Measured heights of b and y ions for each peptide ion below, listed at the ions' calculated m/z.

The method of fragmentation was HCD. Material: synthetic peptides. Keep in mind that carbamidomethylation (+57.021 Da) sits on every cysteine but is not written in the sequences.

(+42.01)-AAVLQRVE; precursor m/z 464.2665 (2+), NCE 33
148.060 140 y1
185.092 370 b2
284.160 260 b3
322.690 80 y5(2+)
403.230 130 y3
531.289 490 y4
644.373 999 y5
681.404 60 b6
743.441 200 y6
814.478 70 y7

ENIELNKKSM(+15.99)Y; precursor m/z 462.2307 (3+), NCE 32
182.081 644 y1
244.093 178 b2
329.117 178 y2
336.673 44 y5(2+)
357.177 111 b3
393.694 444 y6(2+)
416.149 155 y3
450.236 910 y7(2+)
514.758 999 y8(2+)
544.244 422 y4
571.300 488 y9(2+)
602.306 67 b10(2+)
628.321 133 y10(2+)
672.339 400 y5
786.381 511 y6
899.466 266 y7
1028.508 111 y8

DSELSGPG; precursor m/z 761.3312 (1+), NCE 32
173.092 999 y2
203.066 140 b2
230.114 390 y3
317.146 140 y4
332.109 579 b3
430.230 100 y5
445.193 170 b4

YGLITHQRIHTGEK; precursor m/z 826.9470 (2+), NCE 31
221.092 307 b2
276.155 102 y2
333.177 384 y3
334.176 666 b3
434.225 845 y4
447.260 102 b4
548.308 154 b5
553.297 179 y9(2+)
571.283 384 y5
603.821 333 y10(2+)
610.338 179 b10(2+)
660.363 333 y11(2+)
660.862 333 b11(2+)
684.367 102 y6
685.367 154 b6
689.373 154 b12(2+)
716.905 333 y12(2+)
745.415 359 y13(2+)
753.894 999 b13(2+)
813.425 102 b7
840.469 179 y7
968.527 461 y8
969.526 333 b8
1082.611 256 b9
1105.586 538 y9
1206.634 666 y10
1219.669 615 b10
1319.718 179 y11
1320.717 102 b11

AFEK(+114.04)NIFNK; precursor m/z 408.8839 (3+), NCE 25
147.113 260 y1
204.616 50 y3(2+)
219.113 210 b2
261.156 370 y2
408.224 999 y3
439.248 100 y6(2+)
503.769 80 y7(2+)
521.308 140 y4
577.304 80 y8(2+)
635.351 120 y5
704.336 100 b5
877.489 50 y6